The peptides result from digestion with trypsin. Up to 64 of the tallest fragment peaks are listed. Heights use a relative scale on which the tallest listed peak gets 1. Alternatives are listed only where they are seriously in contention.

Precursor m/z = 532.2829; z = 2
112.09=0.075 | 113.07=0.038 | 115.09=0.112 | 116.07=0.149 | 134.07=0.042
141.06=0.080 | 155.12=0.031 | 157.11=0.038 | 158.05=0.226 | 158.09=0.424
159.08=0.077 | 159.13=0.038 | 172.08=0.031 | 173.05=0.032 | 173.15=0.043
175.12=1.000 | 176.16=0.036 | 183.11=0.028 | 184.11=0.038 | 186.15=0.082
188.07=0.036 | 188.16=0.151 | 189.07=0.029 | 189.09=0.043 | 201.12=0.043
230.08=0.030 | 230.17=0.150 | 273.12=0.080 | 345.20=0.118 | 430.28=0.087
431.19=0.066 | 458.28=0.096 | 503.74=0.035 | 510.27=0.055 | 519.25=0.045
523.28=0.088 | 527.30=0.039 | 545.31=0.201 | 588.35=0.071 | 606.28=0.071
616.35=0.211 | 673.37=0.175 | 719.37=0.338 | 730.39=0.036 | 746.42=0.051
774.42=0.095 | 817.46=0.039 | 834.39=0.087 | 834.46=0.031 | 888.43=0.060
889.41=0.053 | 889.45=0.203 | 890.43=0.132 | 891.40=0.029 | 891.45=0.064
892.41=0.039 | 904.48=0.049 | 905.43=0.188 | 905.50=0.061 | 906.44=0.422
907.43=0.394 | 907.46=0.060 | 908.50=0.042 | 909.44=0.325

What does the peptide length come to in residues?
Peptide length = 8 residues.

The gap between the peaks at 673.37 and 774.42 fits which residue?
The match is threonine (T): gap 101.05, residue mass 101.05.

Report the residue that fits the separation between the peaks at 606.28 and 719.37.
The step is 113.09; leucine or isoleucine (L/I) has residue mass 113.08 and matches it.

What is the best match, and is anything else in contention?
* (tmt)-DLSAGTDR 99%

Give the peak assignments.
175.12 [y1] | 519.25 [y5] | 606.28 [y6] | 719.37 [y7] | 345.20 [b1] | 458.28 [b2] | 545.31 [b3] | 616.35 [b4] | 673.37 [b5] | 774.42 [b6] | 889.45 [b7] | 157.11 [y1-H2O] | 158.09 [y1-NH3] | 273.12 [y2-NH3] | 431.19 [y4-NH3] | 527.30 [b3-H2O] | 430.28 [a2] | 588.35 [a4] | 746.42 [a6] | 523.28 [precursor-H2O^2+] | 141.06 [int(SA-H2O)] | 159.08 [int(SA)] | 183.11 [int(LS-H2O)] | 201.12 [int(LS)] | 112.09 [Imm-R-NH3] | 230.17 [whole tag]